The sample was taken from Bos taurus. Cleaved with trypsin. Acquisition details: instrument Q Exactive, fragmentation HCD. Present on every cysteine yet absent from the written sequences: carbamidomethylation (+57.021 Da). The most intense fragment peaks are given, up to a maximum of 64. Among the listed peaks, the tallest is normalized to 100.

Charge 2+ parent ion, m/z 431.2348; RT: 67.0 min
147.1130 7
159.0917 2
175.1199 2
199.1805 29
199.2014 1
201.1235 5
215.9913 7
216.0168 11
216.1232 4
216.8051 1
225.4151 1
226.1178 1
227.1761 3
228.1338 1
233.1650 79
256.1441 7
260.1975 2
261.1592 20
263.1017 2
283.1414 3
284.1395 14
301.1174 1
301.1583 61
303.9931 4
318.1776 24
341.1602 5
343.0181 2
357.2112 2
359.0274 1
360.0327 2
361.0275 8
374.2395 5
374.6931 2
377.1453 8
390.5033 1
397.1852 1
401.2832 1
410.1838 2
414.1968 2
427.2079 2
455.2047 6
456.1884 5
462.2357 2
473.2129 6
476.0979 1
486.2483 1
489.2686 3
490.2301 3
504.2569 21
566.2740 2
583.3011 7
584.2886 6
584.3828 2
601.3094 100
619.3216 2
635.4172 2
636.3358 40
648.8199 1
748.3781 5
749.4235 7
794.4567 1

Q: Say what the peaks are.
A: y1+ +K = 147.1130 | y3+ +GN = 318.1776 | y4+ +W = 504.2569 | y5++ +P = 301.1583 | y6+ +F = 748.3781 | y6++ = 374.6931 | b2+ +LF = 261.1592 | b5+ +PWG = 601.3094 | y4-H2O+ = 486.2483 | y5-NH3+ = 584.2886 | b5-H2O+ = 583.3011 | a2+ = 233.1650 | int PW-CO = 256.1441 | int PW = 284.1395 | int PWG = 341.1602 | int PWGN = 455.2047 | imm. W = 159.0917

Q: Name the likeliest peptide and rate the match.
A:
#1 LFPWGNK (high)

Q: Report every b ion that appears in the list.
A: b2 and b5.

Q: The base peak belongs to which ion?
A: The ion b5+ accounts for m/z 601.3094: the first 5 residues (LFPWG), charge 1+.

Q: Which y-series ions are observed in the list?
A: y1, y3, y4, y5 and y6.